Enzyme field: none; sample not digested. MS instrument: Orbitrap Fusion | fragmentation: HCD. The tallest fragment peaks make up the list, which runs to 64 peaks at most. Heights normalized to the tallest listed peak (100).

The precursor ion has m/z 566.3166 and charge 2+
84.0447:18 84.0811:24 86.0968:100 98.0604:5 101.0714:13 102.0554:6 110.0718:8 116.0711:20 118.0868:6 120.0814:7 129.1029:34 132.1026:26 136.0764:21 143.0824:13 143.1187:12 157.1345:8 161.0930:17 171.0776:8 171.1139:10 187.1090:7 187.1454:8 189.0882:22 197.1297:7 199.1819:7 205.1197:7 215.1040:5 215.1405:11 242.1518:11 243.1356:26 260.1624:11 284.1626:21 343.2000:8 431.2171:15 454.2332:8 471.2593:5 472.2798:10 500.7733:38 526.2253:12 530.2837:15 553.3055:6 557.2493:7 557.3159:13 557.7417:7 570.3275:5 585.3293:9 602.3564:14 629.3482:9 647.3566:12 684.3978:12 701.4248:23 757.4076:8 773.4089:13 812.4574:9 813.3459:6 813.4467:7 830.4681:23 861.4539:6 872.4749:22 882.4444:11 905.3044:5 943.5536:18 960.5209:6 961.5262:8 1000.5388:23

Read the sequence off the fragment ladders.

Given a precursor m/z of 566.3166 and a charge of 2+, the neutral mass equals 1130.619 Da.

y series | from C-terminus | start H2O + H+ (19.018):
y1 132.1026: +113.0848 = L/I
y2 260.1624: +128.0598 = Q
y? 602.3564: +342.1940 = perhaps R + W (order unknown)
y? 701.4248: +99.0684 = V
y? 830.4681: +129.0433 = E
y? 943.5536: +113.0855 = L/I
Remaining mass between the last y ion and MH+: 188.07 = perhaps G + M, or S + T (order unknown)

b ladder from the N-terminus, baseline proton = 1.007:
b2 189.0882: +188.0809 = perhaps G + M, or S + T (order unknown)
b4 431.2171: +242.1289 = perhaps E + L/I, or K + N (order unknown)
b5 530.2837: +99.0666 = V
b7 773.4089: +243.1252 = perhaps D + K, or R + S (order unknown)
b8 872.4749: +99.0660 = V
b9 1000.5388: +128.0639 = Q
The whole peptide (MH+ - H2O) lies 113.08 above the last b ion, matching L/I

What the steps support is {188.0809}LEV{243.1252}VQL; they leave the rest open. Leu and Ile weigh the same, so both are written L.

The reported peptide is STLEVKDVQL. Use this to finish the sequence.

188.0809 Da is ST, whose residues add up to 188.080.
243.1252 Da is KD, whose residues add up to 243.122.
The whole peptide comes to 1130.618 Da, against 1130.619 measured.

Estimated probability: 99%
Peak assignments: 84.04 imm. E-H2O; 84.08 imm. K-NH3; 86.10 imm. L/I; 101.07 imm. Q; 102.06 imm. E; 132.10 y1; 161.09 a2; 171.08 b2-H2O; 187.11 int DV-CO; 187.15 int TL-CO; 189.09 b2; 197.13 int TL-H2O; 215.10 int DV; 215.14 int TL; 242.15 y2-H2O; 243.14 y2-NH3; 260.16 y2; 284.16 b3-H2O; 343.20 int VKD; 431.22 b4; 471.26 int KDVQ; 472.28 y8++; 500.77 b9++; 530.28 b5; 557.32 precursor-H2O++; 585.33 y5-NH3; 602.36 y5; 684.40 y6-NH3; 701.42 y6; 773.41 b7; 812.46 y7-H2O; 813.45 y7-NH3; 830.47 y7; 872.47 b8; 943.55 y8; 1000.54 b9